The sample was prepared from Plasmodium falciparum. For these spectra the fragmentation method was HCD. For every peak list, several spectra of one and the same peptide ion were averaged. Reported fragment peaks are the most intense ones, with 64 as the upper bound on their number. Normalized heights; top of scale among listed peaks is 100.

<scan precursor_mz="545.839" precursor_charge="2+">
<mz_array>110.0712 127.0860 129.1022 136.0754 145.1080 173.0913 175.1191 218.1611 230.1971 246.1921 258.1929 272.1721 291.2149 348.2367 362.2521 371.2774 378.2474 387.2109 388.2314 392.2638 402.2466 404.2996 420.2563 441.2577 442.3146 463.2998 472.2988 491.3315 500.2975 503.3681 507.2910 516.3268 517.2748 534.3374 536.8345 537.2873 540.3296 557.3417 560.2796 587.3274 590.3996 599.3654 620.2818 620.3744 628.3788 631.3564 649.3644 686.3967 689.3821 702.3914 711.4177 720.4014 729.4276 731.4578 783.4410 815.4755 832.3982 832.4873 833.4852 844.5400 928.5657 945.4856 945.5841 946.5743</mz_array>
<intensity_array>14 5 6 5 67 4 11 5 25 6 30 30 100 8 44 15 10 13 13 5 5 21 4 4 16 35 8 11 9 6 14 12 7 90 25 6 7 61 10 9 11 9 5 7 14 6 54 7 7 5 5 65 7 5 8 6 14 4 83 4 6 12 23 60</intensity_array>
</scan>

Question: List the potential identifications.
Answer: {"(+144.10)-ILADATAK(+144.10)": "near certain"}

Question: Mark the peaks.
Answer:
145.11 → whole tag
173.09 → AT internal
230.20 → a1
258.19 → b1
291.21 → y1
362.25 → y2
371.28 → b2
442.31 → b3
463.30 → y3
516.33 → y4-H2O
534.34 → y4
536.83 → precursor-H2O++
557.34 → b4
628.38 → b5
631.36 → y5-H2O
649.36 → y5
702.39 → y6-H2O
711.42 → b6-H2O
720.40 → y6
729.43 → b6
815.48 → y7-H2O
833.49 → y7